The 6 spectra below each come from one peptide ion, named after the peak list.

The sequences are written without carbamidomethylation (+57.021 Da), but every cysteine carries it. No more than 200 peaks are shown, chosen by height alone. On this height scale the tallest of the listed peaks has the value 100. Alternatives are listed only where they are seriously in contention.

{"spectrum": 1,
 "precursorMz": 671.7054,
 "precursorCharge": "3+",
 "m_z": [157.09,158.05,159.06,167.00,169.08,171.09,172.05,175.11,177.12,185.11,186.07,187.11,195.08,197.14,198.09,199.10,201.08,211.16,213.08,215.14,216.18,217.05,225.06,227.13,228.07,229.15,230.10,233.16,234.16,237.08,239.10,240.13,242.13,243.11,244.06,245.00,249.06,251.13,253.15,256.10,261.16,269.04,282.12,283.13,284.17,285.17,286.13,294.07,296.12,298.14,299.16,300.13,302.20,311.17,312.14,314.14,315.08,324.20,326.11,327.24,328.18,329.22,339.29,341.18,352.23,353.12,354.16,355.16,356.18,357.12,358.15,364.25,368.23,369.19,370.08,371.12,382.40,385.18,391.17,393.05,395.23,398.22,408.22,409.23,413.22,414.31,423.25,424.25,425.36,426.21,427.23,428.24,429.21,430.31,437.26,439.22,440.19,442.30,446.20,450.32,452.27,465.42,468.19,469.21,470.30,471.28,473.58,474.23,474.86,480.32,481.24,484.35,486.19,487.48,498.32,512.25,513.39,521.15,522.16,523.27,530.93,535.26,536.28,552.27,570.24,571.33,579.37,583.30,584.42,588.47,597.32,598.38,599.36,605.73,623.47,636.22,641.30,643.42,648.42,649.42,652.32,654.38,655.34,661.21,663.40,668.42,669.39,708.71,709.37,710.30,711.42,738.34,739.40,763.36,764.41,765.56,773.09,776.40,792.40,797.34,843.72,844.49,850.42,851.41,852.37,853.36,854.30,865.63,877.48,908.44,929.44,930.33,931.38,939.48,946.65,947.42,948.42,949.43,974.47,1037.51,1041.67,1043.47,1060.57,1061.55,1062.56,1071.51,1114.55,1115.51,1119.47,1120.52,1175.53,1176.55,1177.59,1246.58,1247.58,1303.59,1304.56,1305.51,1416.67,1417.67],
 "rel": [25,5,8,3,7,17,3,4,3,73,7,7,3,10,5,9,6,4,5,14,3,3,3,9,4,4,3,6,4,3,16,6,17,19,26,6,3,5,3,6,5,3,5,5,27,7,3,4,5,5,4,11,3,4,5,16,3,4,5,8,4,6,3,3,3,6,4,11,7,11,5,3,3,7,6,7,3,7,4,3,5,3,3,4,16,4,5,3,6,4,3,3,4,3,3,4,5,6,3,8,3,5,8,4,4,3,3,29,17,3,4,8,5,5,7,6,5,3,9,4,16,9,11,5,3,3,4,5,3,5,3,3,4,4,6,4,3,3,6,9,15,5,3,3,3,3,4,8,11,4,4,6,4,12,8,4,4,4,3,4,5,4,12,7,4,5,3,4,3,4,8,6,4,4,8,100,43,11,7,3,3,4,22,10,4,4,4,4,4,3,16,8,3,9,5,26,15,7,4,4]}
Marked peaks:
300.13: y2 +DR[Label:13C(6)15N(4)]
413.22: y3 +I
512.25: y4 +V
649.42: y5 +H
763.36: y6 +N
850.42: y7 +S
947.42: y8 +P
474.23: y8^2+
1060.57: y9 +L
530.93: y9^2+
1175.53: y10 +D
1246.58: y11 +A
1303.59: y12 +G
652.32: y12^2+
709.37: y13^2+ +I
284.17: b3 +IAV
355.16: b4 +A
597.32: b6 +LE
929.44: y8-18
157.09: a2
185.11: y1 or b2
414.31: y3 iso1
851.41: y7 iso1
930.33: y8-18 iso1
948.42: y8 iso1
1061.55: y9 iso1
1176.55: y10 iso1
1247.58: y11 iso1
1304.56: y12 iso1
Interpretation: IAVALEIGADLPSNHVIDR[Label:13C(6)15N(4)]
ID confidence: very strong, 99%
Protein: Protein arginine N-methyltransferase 5 (PRMT5, O14744)

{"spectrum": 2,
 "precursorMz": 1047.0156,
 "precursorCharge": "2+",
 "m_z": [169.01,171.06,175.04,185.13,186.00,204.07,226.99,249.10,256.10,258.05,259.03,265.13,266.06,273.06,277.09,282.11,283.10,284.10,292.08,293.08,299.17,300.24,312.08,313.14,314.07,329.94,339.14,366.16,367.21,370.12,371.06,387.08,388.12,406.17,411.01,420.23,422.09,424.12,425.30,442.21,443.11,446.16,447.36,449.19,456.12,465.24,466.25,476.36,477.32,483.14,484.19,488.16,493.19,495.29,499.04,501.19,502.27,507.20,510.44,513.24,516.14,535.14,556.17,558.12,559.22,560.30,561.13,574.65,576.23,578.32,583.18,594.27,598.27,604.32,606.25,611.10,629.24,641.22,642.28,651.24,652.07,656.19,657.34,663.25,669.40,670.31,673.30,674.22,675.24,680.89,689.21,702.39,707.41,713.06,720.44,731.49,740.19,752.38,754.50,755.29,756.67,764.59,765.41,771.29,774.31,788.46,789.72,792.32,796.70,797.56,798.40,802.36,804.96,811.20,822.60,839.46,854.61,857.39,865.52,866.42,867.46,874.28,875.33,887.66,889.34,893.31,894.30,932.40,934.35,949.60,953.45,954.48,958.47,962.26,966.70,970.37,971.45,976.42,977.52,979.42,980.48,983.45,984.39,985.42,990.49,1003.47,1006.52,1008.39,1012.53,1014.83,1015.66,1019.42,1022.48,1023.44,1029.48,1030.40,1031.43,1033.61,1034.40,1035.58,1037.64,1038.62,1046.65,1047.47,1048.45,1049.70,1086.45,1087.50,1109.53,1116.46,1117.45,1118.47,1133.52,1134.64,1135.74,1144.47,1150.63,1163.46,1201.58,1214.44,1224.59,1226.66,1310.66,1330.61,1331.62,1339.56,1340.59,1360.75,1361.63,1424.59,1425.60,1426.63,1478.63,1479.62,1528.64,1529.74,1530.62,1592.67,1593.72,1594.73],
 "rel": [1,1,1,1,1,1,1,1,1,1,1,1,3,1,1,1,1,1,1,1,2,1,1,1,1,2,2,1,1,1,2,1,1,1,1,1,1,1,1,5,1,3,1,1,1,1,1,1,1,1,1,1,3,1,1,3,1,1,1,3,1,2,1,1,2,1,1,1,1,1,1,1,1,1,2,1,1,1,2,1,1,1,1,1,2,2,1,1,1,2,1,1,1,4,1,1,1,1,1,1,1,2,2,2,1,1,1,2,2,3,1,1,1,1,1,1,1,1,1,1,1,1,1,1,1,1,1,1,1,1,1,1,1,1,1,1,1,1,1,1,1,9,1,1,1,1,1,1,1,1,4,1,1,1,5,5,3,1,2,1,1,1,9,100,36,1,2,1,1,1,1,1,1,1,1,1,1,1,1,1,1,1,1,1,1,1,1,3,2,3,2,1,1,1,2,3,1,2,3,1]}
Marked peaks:
283.10: y2 +QK[Label:13C(6)15N(2)]
446.16: y3 +Y
559.22: y4 +I
674.22: y5 +D
949.60: y7 +QM[Oxidation]
1086.45: y8 +H
1214.44: y9 +Q
1424.59: y11 +PL
713.06: y11^2+
1592.67: y13 +PA
171.06: b2 +LG
299.17: b3 +Q
501.19: b5 +SD
598.27: b6 +P
669.40: b7 +A
1144.47: b11
265.13: y2-18
266.06: y2-17
932.40: y7-17
282.11: b3-17
483.14: b5-18
484.19: b5-17
651.24: b7-18
641.22: a7
1116.46: a11
447.36: y3 iso1
502.27: b5 iso1
652.07: b7-18 iso1
1087.50: y8 iso1
1425.60: y11 iso1
Interpretation: LGQSDPAPLQHQM[Oxidation]DIYQK[Label:13C(6)15N(2)]
ID confidence: very strong, 99%
Protein: Transketolase (TKT, P29401)

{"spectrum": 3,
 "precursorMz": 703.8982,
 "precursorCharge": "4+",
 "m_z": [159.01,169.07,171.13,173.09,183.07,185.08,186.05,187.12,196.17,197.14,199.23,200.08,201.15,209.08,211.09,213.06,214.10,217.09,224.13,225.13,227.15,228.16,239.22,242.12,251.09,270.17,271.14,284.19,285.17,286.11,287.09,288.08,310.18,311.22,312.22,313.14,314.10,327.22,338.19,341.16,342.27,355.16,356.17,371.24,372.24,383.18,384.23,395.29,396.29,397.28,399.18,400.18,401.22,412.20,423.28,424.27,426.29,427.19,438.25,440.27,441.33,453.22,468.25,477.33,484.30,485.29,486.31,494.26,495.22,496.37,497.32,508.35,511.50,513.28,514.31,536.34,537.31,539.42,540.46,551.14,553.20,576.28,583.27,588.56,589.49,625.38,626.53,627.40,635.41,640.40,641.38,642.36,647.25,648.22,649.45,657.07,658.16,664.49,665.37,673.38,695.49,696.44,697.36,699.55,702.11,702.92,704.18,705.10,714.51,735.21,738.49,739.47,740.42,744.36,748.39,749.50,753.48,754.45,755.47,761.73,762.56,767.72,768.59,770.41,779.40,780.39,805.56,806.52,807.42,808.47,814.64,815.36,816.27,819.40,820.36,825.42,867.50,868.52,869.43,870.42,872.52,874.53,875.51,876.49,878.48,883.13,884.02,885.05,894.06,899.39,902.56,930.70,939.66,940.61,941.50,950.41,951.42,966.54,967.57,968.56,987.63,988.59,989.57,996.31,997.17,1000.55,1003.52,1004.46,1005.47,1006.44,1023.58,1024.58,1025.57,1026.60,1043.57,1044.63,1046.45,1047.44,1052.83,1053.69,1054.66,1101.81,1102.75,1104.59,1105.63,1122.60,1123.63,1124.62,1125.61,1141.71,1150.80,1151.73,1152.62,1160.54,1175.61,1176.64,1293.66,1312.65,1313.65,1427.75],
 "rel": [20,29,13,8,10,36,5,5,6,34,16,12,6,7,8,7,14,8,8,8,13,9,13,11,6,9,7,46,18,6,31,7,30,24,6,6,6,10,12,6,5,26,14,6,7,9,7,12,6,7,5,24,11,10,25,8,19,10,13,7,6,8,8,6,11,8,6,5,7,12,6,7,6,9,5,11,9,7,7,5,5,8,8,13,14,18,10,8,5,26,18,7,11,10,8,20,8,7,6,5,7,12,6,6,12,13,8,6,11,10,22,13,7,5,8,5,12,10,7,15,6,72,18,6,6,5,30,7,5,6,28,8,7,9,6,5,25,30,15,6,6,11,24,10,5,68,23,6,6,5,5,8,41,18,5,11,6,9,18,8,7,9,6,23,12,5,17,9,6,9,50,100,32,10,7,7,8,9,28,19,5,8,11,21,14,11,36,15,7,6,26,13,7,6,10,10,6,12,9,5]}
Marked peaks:
185.08: y1 +R[Label:13C(6)15N(4)]
397.28: y3 +VL
496.37: y4 +V
625.38: y5 +E
738.49: y6 +L
875.51: y7 +H
1003.52: y8 +Q
1104.59: y9 +T
1175.61: y10 +A
1312.65: y11 +H
1427.75: y12 +D
714.51: y12^2+
814.64: y14^2+ +AE
883.13: y15^2+ +H
939.66: y16^2+ +L
996.31: y17^2+ +L
1052.83: y18^2+ +L
767.72: y20^3+ +PV
159.01: b2 +SA
287.09: b3 +Q
400.18: b4 +L
513.28: b5 +L
819.40: b15^2+
383.18: b4-17
739.47: y6 iso1
876.49: y7 iso1
1004.46: y8 iso1
1105.63: y9 iso1
1313.65: y11 iso1
Interpretation: SAQLLPVLLLHAEDHATQHLEVVLR[Label:13C(6)15N(4)]
ID confidence: very strong, 99%
Protein: Dynein axonemal assembly factor 5 (DNAAF5, Q86Y56)

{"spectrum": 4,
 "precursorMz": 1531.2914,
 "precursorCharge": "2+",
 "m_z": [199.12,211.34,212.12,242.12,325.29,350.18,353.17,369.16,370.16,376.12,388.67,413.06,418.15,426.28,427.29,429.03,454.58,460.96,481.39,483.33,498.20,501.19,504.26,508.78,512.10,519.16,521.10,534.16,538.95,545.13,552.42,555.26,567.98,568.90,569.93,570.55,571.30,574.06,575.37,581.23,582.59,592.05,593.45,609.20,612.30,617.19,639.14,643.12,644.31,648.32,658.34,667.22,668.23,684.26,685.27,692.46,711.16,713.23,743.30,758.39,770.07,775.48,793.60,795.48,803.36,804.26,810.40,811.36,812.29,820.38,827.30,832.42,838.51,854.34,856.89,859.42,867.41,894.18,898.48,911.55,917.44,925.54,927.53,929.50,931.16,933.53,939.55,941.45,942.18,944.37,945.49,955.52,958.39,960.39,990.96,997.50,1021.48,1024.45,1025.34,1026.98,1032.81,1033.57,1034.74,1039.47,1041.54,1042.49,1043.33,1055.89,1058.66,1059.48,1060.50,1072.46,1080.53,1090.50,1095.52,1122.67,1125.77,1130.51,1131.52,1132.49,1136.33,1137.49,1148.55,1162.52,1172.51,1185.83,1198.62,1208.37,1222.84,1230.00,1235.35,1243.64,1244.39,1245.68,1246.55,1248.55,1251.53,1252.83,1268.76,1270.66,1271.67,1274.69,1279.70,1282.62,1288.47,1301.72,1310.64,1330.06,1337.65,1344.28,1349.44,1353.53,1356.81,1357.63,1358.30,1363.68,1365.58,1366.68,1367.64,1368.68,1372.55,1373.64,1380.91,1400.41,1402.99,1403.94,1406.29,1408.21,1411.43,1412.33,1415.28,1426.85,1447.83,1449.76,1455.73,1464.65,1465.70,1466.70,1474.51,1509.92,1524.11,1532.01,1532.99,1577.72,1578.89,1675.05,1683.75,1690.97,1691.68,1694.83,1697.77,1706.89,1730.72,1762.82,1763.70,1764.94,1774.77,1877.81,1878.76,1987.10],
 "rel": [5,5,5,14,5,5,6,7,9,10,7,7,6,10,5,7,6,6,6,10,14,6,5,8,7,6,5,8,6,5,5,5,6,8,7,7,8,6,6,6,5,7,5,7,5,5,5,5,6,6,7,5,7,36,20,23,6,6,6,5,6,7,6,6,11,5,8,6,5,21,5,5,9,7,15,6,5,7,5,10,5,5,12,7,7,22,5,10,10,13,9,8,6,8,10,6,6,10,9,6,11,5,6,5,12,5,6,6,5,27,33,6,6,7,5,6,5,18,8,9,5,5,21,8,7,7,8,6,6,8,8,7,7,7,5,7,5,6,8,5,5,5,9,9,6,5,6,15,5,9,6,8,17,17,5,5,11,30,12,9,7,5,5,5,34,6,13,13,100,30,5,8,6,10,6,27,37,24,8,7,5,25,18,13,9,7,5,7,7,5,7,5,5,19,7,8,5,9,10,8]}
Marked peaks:
212.12: y2 +GK[Label:13C(6)15N(2)]
325.29: y3 +I
426.28: y4 +T
555.26: y5 +E
692.46: y6 +H
820.38: y7 +Q
933.53: y8 +I
1365.58: y12
1464.65: y13 +V
1577.72: y14 +I
1690.97: y15 +L
242.12: b2 +IQ
483.33: b5 +PGS
810.40: b8 +QQA
925.54: b9 +D
1072.46: b10 +F
803.36: y7-17
1130.51: y10-17
1060.50: y19-18^2+
1465.70: y27-18^2+
1282.62: b12-18
804.26: y7-17 iso1
1131.52: y10-17 iso1
1578.89: y14 iso1
Interpretation: IQPGSQQADFLDALIVSMDVIQHETIGK[Label:13C(6)15N(2)]
ID confidence: very strong, 99%
Protein: X-ray repair cross-complementing protein 5 (XRCC5, P13010)

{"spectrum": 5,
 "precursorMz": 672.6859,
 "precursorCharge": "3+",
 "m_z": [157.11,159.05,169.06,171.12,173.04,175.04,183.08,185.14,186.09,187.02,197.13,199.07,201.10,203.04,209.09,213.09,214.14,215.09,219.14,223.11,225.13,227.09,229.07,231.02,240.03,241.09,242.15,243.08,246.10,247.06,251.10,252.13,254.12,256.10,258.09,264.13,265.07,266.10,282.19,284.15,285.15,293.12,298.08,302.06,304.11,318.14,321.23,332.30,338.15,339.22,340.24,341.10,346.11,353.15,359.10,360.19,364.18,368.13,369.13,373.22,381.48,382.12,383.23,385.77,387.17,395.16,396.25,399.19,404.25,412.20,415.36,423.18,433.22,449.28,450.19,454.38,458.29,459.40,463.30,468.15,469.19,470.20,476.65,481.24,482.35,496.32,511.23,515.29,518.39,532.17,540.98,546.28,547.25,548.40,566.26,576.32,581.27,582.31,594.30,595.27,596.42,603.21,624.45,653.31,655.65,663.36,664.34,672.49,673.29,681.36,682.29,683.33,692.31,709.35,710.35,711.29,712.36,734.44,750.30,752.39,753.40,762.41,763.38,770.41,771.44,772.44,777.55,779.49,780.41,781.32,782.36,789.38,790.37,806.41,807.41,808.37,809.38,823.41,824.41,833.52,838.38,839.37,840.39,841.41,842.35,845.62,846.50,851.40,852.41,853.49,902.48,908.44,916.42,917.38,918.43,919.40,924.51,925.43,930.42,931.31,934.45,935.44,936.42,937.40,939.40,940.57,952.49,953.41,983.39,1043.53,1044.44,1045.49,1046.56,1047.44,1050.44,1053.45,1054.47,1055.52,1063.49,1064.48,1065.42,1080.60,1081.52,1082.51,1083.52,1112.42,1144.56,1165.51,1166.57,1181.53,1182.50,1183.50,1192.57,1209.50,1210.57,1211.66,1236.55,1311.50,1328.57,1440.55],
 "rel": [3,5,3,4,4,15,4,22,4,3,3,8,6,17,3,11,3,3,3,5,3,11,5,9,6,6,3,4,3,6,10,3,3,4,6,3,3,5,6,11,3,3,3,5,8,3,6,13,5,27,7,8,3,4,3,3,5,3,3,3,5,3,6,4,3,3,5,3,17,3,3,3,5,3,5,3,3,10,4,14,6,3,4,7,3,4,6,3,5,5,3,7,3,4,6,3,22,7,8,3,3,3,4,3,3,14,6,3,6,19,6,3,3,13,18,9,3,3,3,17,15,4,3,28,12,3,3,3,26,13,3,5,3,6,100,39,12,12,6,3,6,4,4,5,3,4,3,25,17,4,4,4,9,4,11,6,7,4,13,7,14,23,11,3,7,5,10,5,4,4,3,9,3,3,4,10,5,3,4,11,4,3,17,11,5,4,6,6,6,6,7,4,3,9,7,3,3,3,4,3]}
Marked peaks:
185.14: y1 +R[Label:13C(6)15N(4)]
282.19: y2 +P
339.22: y3 +G
581.27: y5 +LE
710.35: y6 +E
807.41: y7 +P
404.25: y7^2+
935.44: y8 +Q
1064.48: y9 +E
1165.51: y10 +T
1236.55: y11 +A
353.15: b2 +R[Label:13C(6)15N(4)]W
481.24: b3 +Q
594.30: b4 +L
681.36: b5 +S
341.10: b5^2+
780.41: b6 +V
851.40: b7 +A
952.49: b8 +T
1081.52: b9 +E
1209.50: b10 +Q
918.43: y8-17
459.40: y8-18^2+
663.36: b5-18
934.45: b8-18
709.35: b12-18^2+
752.39: a6
468.15: y4 or y8^2+
823.41: y15-18^2+ or a7
916.42: b16^2+ or y16-18^2+
159.05: imm W
482.35: b3 iso1
582.31: y5 iso1
595.27: b4 iso1
682.29: b5 iso1
711.29: y6 iso1
781.32: b6 iso1
808.37: y7 iso1
852.41: b7 iso1
919.40: y8-17 iso1
936.42: y8 iso1
953.41: b8 iso1
1065.42: y9 iso1
1082.51: b9 iso1
1210.57: b10 iso1
Interpretation: R[Label:13C(6)15N(4)]WQLSVATEQPELEGPR[Label:13C(6)15N(4)]
ID confidence: very strong, 99%
Protein: Nucleolar RNA helicase 2 (DDX21, Q9NR30)

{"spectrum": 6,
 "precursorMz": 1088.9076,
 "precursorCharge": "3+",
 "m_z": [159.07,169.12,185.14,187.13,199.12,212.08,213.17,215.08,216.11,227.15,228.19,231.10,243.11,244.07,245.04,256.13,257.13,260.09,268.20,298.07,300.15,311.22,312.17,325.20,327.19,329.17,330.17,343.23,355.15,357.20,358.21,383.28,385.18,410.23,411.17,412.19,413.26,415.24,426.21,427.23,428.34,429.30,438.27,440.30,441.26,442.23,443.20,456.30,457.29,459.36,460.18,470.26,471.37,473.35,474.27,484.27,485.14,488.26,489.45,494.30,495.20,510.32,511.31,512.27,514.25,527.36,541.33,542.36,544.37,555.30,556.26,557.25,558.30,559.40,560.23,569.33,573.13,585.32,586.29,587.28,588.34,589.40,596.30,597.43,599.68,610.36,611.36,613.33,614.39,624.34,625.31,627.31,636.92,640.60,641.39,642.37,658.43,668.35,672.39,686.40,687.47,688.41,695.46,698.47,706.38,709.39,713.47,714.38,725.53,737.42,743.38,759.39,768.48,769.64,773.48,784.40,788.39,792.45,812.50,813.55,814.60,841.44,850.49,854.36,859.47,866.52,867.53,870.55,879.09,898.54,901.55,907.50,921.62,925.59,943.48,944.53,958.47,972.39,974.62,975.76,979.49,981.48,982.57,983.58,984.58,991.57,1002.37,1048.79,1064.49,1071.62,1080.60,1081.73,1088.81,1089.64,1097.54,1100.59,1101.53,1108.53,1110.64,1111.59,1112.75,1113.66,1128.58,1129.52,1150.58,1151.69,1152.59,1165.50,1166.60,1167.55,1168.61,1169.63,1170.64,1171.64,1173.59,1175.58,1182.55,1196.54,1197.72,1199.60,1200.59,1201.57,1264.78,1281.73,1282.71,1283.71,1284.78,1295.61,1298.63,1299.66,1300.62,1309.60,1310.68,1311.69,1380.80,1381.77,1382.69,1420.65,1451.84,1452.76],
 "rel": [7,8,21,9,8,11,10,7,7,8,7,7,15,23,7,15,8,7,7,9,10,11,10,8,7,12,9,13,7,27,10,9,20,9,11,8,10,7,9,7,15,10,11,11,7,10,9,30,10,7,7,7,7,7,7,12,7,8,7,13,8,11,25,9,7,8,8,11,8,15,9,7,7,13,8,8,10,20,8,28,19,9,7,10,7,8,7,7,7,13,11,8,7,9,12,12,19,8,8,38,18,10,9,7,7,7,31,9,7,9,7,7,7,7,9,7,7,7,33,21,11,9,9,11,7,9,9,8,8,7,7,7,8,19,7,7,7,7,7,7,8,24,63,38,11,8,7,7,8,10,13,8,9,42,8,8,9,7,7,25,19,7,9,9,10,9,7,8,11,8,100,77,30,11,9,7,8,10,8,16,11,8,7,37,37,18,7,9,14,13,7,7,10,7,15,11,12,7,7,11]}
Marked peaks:
185.14: y1 +R[Label:13C(6)15N(4)]
256.13: y2 +A
385.18: y3 +E
484.27: y4 +V
585.32: y5 +T
713.47: y6 +Q
812.50: y7 +V
925.59: y8 +L
982.57: y9 +G
1111.59: y10 +E
1168.61: y11 +G
1281.73: y12 +L
1380.80: y13 +V
1451.84: y14 +A
244.07: b3 +GGE
357.20: b4 +L
456.30: b5 +V
587.28: b6 +M
686.40: b7 +V
1196.54: b12
1309.60: b13 +I
1150.58: y11-18
438.27: b5-18
569.33: b6-18
668.35: b7-18
979.49: b10-17
1108.53: b11-17
216.11: a3
329.17: a4
457.29: b5 iso1
586.29: y5 iso1
687.47: b7 iso1
714.38: y6 iso1
813.55: y7 iso1
983.58: y9 iso1
1112.75: y10 iso1
1151.69: y11-18 iso1
1169.63: y11 iso1
1197.72: b12 iso1
1282.71: y12 iso1
1381.77: y13 iso1
Interpretation: GGELVMVPNVEAILEDFAVLGEGLVQTVEAR[Label:13C(6)15N(4)]
ID confidence: very strong, 99%
Protein: Nucleolar protein 6 (NOL6, Q9H6R4)

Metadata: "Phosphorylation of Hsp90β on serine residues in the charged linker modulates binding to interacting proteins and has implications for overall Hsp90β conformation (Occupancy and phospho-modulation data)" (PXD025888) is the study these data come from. This sample is of Homo sapiens origin. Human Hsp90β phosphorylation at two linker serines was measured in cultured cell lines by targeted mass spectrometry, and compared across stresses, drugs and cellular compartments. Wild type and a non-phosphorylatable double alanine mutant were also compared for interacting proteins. These spectra were measured on Orbitrap Fusion. Fragments were measured at unit resolution, so match them within 0.5 m/z.